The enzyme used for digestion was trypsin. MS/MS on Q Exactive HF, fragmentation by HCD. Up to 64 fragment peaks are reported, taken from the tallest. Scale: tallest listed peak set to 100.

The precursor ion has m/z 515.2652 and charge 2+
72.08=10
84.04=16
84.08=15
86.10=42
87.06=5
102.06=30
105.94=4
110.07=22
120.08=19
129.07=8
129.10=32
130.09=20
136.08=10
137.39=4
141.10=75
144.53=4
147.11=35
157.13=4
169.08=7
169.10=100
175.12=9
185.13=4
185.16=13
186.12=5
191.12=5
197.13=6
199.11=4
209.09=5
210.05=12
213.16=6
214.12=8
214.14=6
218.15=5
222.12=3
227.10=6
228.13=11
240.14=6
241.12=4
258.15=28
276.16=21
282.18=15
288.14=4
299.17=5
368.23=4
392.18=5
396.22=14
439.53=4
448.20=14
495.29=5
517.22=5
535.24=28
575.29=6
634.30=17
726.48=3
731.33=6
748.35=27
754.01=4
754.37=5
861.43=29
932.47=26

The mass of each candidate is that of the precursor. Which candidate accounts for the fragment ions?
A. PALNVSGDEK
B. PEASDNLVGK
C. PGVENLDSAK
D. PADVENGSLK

Chosen: A (PALNVSGDEK). The b and y ion matches total 13 for A, 3 for B, 3 for C and 4 for D.

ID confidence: 0.99
Peak labels: 72.08 Imm-V, 84.04 Imm-E-H2O, 84.08 Imm-K-NH3, 86.10 Imm-L/I, 87.06 Imm-N, 102.06 Imm-E, 129.10 y1-H2O, 130.09 y1-NH3, 141.10 a2, 147.11 y1, 157.13 internal AL-CO, 169.10 b2, 185.13 internal AL, 186.12 internal NV-CO, 214.12 internal NV, 228.13 internal LN, 258.15 y2-H2O, 276.16 y2, 282.18 b3, 299.17 internal ALN, 368.23 a4, 396.22 b4, 448.20 y4, 495.29 b5, 517.22 y5-H2O, 535.24 y5, 634.30 y6, 731.33 y7-NH3, 748.35 y7, 754.37 b8, 861.43 y8, 932.47 y9